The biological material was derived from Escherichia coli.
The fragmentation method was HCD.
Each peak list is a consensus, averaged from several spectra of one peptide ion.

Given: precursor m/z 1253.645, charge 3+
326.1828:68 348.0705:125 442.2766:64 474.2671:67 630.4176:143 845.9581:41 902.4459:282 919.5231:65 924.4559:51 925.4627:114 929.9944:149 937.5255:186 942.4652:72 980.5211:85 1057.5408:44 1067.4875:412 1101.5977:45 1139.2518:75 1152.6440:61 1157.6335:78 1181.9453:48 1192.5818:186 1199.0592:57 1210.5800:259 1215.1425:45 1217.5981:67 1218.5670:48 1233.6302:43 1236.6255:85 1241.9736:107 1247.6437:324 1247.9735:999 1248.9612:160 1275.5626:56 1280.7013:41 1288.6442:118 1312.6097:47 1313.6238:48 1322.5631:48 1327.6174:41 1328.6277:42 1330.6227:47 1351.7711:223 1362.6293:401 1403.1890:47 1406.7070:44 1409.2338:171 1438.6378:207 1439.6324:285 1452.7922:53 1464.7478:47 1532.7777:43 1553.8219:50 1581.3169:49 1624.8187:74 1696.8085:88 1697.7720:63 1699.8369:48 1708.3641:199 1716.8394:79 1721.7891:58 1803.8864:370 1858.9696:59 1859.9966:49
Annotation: y4 at 442.28, y9 at 937.53, y11 at 1152.64, y12 at 1280.70, y14 at 1452.79, y15 at 1553.82, y16(2+) at 845.96, y18 at 1858.97, y18(2+) at 929.99, y19(2+) at 980.52, y22(2+) at 1157.63, y23(2+) at 1215.14, y26(2+) at 1409.23, y32(2+) at 1708.36, y32(3+) at 1139.25, y33(3+) at 1181.95, b9 at 942.47, b12 at 1330.62, y27-17(2+) at 1464.75, y32-17(2+) at 1699.84, b3-18 at 326.18, b9-18 at 924.46, b12-18 at 1312.61, b12-17 at 1313.62, b26-17(2+) at 1403.19, p-18(3+) at 1247.64, p-17(3+) at 1247.97, y18 iso1 at 1860.00
Peptide call: QSKPASSQQPYQDLLQTPAHTTAQSKPQQAAPVAR
Chance of being right: 90%
Elemental formula: C161H260N50O54
Protein match: Cell division protein FtsN (ftsN, P29131)
Organism: Escherichia coli